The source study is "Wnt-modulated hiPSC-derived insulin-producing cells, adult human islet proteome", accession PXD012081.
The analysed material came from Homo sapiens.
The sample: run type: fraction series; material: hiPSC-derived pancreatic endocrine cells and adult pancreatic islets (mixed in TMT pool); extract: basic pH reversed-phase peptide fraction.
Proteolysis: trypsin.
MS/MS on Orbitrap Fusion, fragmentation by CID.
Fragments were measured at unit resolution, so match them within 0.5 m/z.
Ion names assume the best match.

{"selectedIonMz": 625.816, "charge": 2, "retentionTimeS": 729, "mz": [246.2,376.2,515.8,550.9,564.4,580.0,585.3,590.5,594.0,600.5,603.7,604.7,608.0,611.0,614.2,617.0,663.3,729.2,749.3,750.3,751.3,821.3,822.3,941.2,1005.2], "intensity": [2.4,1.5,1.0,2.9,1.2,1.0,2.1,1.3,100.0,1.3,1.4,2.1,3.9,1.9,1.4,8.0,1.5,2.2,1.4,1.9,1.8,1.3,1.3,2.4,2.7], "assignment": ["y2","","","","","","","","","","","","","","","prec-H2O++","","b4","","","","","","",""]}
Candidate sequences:
1. (tmt)-ELQEM(ox)EAR 0.90
Modified residues: a TMT 6/10/11-plex tag on the N-terminus and oxidation on M5 | Intensity explained: 8% | Bonds covered: 2 of 7 | Protein match: DnaJ homolog subfamily C member 21 (DNAJC21, Q5F1R6) | Position in protein: 267-274 | Organism: Homo sapiens | Measured neutral mass: 1249.617 Da